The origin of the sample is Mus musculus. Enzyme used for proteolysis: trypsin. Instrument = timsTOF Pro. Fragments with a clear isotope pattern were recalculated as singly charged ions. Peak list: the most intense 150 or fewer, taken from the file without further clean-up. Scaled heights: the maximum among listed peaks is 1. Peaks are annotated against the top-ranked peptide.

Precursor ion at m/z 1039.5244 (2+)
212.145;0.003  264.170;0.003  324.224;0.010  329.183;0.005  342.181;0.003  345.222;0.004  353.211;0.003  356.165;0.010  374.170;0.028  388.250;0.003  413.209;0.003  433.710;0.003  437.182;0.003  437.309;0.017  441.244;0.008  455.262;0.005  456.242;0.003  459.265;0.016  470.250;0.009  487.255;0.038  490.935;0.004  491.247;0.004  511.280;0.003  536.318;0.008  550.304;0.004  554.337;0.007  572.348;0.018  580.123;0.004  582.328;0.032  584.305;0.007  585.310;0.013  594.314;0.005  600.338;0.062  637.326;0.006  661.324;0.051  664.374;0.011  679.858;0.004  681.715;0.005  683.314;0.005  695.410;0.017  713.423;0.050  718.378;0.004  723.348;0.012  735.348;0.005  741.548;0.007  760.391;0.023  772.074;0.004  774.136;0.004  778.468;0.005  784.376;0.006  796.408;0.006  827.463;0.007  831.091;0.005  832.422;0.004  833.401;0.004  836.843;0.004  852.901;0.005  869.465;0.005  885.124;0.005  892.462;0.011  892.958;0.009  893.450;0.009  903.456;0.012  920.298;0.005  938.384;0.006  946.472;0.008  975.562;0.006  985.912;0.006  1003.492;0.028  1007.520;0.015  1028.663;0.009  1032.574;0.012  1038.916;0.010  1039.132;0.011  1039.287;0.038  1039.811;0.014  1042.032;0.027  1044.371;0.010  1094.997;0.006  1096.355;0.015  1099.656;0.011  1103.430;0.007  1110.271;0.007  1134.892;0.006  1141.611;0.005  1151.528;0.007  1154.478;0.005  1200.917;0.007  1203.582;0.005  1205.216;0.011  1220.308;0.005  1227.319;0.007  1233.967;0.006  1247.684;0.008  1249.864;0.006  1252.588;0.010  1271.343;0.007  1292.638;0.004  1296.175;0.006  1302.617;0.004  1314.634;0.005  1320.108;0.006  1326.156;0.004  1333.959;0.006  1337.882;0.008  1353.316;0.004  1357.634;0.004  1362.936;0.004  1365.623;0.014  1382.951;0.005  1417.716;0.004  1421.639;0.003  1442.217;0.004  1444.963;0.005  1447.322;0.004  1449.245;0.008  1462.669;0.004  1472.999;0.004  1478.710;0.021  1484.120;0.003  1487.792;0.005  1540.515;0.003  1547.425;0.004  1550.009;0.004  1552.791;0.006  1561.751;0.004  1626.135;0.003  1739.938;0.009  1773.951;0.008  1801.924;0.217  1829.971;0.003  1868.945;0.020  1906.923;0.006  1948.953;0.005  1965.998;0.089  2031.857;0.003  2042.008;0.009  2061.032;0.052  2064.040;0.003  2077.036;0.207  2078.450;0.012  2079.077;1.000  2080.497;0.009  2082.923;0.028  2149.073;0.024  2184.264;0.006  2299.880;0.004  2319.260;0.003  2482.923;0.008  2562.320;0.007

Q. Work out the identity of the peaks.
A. y3 +GLR at 345.222, y4 +N at 459.265, y6 +SD at 661.324, y7 +V at 760.391, y8 +W at 946.472, y9 +G at 1003.492, y12 +NTM(+15.99) at 1365.623, y12^2 at 683.314, y13 +I at 1478.710, y14^2 +I at 796.408, y16 +PL at 1801.924, b3 +EFP at 374.170, b4 +L at 487.255, b5 +I at 600.338, b6 +I at 713.423, b7 +N at 827.463, b12 at 1417.716, y16-H2O^2 at 892.462, b3-H2O at 356.165, b5-H2O at 582.328, b6-H2O at 695.410, precursor-CH4SO^2 at 1007.520, int(INT) at 329.183, int(PLII) at 437.309, y16-H2O^2 M+1 at 892.958

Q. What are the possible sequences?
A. EFPLIINTM(+15.99)GWVSDNGLR
Assignment confidence: 99%

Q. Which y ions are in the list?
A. y3, y4, y6, y7, y8, y9, y12, y13, y14 and y16.

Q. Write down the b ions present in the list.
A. b3, b4, b5, b6, b7 and b12.

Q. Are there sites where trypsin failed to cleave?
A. No missed sites.

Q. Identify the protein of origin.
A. Polynucleotide 5'-hydroxyl-kinase NOL9 (Nol9, Q3TZX8), residues 416 to 433.